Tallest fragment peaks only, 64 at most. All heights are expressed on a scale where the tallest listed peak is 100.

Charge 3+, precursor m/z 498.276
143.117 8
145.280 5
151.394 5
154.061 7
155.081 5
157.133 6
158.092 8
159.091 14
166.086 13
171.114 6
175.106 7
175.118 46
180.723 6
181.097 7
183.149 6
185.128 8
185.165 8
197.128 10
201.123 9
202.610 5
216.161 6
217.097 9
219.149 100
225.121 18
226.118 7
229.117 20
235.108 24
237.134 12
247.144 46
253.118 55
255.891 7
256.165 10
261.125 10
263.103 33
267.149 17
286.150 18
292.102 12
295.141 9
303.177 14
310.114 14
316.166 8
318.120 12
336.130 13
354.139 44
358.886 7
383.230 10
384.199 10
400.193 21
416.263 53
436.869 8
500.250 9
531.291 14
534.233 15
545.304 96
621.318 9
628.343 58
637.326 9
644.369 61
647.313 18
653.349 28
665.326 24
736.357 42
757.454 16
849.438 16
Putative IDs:
1. DTHPTLAIVELQR (confident)
Elemental formula: C65H109N19O21; Theoretical neutral mass: 1491.8045 Da; Bonds covered: 8 of 12; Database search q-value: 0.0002; Organism: Madurella mycetomatis; Measured neutral mass: 1491.806 Da
Peak annotations:
175.118,y1
303.177,y2
416.263,y3
545.304,y4
644.369,y5
757.454,y6
354.139,b3
665.326,b6
736.357,b7
849.438,b8
158.092,y1-NH3
286.150,y2-NH3
336.130,b3-H2O
217.097,b4-H2O²⁺
534.233,b5-H2O
647.313,b6-H2O
637.326,a6
157.133,internal-LA-CO
185.128,internal-LA
201.123,internal-VE-CO
229.117,internal-VE
383.230,internal-PTLA

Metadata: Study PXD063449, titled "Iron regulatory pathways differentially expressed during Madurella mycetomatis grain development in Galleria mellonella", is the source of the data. Organism of origin: Madurella mycetomatis. Sample details: strain: MM55; material: mycelia; treatment: iron limitation; time: 7 days; medium: iron-deplete yeast nitrogen base with glucose and glutamine, pH 6.5; extract: SDS lysate, FASP tryptic digest. The digest was prepared with trypsin. Instrument and fragmentation method: Q Exactive, HCD.